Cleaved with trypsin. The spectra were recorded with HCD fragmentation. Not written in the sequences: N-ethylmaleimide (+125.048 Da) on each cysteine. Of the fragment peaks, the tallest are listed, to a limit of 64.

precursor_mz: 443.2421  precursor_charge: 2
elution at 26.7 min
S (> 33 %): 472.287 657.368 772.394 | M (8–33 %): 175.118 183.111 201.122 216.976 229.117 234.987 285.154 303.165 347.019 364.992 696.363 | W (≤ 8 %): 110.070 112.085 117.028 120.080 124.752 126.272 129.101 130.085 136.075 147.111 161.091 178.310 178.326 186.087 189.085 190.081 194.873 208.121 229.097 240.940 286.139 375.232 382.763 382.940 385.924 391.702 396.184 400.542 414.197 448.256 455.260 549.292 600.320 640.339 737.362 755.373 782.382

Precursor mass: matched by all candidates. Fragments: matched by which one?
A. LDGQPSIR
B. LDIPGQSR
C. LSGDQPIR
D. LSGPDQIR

Which one? A, LDGQPSIR.

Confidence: high
Fragment annotation: [(112.09, "immonium R-NH3"), (175.12, "y1"), (186.09, "int(GQ)"), (201.12, "a2"), (229.12, "b2"), (286.14, "b3"), (375.23, "y3"), (396.18, "b4-H2O"), (414.20, "b4"), (455.26, "y4-NH3"), (472.29, "y4"), (640.34, "y6-NH3"), (657.37, "y6"), (755.37, "y7-NH3"), (772.39, "y7")]